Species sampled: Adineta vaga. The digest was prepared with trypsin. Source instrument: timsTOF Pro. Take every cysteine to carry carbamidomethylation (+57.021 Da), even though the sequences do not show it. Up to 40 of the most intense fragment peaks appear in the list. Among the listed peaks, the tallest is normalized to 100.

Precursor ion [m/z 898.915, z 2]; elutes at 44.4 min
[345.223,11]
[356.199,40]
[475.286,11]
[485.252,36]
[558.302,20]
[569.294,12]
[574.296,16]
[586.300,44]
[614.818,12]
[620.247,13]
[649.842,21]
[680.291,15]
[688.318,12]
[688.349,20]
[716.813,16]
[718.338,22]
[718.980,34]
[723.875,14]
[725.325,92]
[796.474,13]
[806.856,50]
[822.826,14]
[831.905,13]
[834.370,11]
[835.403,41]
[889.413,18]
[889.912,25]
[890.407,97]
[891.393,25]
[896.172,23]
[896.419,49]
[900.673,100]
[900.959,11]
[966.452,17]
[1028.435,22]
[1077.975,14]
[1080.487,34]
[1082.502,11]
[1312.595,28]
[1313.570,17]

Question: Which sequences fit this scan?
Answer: AIYHTMNMFNNDVAR
ID confidence: 99%

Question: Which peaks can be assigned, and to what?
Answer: y3 = 345.22, b4 = 485.25, a5 = 558.30, y5 = 574.30, b5 = 586.30, y6 = 688.35, y12-17^2+ = 716.81, y12^2+ = 725.33, y13^2+ = 806.86, y7 = 835.40, parent-18^2+ = 889.91, parent-17^2+ = 890.41, y8 = 966.45, y9 = 1080.49, y11 = 1312.60